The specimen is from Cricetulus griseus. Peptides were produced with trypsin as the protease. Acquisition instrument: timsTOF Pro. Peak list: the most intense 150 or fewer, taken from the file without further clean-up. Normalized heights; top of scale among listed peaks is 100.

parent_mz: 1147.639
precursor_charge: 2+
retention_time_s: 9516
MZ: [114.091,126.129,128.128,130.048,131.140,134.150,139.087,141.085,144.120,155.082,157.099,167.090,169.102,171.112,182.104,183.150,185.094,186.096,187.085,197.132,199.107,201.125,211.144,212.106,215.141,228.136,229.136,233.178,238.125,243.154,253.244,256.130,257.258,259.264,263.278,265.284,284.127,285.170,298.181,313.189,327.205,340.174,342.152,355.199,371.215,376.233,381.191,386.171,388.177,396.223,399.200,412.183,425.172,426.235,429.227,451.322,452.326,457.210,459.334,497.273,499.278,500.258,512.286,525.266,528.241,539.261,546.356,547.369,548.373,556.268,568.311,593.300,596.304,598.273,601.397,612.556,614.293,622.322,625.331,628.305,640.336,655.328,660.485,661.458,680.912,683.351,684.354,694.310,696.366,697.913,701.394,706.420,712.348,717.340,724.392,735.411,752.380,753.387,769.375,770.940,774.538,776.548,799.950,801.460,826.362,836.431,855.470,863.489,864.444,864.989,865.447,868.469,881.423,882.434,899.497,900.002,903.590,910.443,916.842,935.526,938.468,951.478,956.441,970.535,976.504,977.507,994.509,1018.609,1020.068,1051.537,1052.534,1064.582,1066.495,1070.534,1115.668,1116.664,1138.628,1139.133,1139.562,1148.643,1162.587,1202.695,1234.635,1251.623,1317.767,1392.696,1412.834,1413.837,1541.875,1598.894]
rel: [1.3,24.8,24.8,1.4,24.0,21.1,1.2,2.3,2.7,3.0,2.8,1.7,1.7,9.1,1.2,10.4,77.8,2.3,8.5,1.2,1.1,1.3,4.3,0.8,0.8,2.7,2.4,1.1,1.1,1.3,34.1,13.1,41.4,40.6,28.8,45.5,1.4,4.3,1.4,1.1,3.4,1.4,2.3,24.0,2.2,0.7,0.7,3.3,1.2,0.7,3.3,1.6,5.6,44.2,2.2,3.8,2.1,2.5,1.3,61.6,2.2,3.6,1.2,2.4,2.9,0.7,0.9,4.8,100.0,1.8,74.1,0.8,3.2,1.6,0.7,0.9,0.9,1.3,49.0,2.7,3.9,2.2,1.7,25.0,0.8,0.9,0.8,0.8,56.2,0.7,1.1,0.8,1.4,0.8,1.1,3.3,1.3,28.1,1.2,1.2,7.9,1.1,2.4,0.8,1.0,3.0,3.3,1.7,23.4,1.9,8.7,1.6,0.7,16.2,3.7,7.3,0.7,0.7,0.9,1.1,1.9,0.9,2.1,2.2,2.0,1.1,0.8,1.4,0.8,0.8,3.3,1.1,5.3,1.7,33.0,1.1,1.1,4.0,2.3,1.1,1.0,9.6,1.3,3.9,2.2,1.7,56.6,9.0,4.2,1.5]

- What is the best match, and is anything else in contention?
  [Acetyl]-AAAVAAAGAGEPLSPDELLPK[TMTpro]
P(correct): 0.99

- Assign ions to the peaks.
  126.129 reporter ion | 128.128 reporter ion | 131.140 reporter ion | 134.150 reporter ion | 157.099 a2+ | 171.112 internal AV | 183.150 internal PL-CO | 185.094 b2+ | 186.096 b2+ isotope | 201.125 internal LS | 211.144 internal PL | 228.136 a3+ | 256.130 b3+ | 313.189 internal AAVA | 327.205 a4+ | 355.199 b4+ | 426.235 b5+ | 451.322 y1+ | 452.326 y1+ isotope | 497.273 b6+ | 548.373 y2+ | 568.311 b7+ | 625.331 b8+ | 661.458 y3+ | 696.366 b9+ | 697.913 y10-H2O++ | 753.387 b10+ | 774.538 y4+ | 799.950 y12++ | 855.470 y14-NH3++ | 882.434 b11+ | 899.497 y15++ | 900.002 y15++ isotope | 903.590 y5+ | 970.535 y17++ | 1018.609 y6+ | 1020.068 y18++ | 1115.668 y7+ | 1116.664 y7+ isotope | 1138.628 prec-H2O++ | 1139.133 prec-NH3++ | 1202.695 y8+ | 1412.834 y10+ | 1413.837 y10+ isotope | 1541.875 y11+ | 1598.894 y12+

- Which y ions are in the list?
  y1, y2, y3, y4, y5, y6, y7, y8, y10, y11, y12, y15, y17 and y18.

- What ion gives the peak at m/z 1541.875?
  m/z 1541.875 represents y11+, namely the last 11 residues (EPLSPDELLPK), charge 1+.